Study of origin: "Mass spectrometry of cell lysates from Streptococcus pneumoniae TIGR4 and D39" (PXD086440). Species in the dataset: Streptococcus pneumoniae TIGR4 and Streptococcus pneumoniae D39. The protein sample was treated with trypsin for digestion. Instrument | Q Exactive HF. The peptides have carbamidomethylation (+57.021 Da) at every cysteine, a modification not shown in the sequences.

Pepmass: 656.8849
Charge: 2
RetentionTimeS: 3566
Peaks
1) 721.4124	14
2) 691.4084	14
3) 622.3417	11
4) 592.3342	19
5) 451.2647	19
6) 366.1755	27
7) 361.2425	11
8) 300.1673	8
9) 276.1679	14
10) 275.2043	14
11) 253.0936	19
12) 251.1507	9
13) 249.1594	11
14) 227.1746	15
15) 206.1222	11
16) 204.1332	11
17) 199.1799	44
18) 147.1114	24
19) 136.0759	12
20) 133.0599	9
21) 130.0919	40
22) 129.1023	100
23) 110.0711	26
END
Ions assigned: immonium H 110.0711, y1-H2O+ 129.1023, y1+ 147.1114, a2+ 199.1799, b2+ 227.1746, y2+ 275.2043, internal-IDH 366.1755, b5+ 592.3342, y5+ 622.3417, b6+ 691.4084, y6+ 721.4124
Proposed sequence: IIDHLVAEFKK, 0.99
Calculated mass: 1311.7551 Da
Share of listed intensity explained: 64%
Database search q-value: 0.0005
Protein: Chaperone protein DnaK (dnaK, Q04LY0)
Residues: 206-216
Taxon: Streptococcus pneumoniae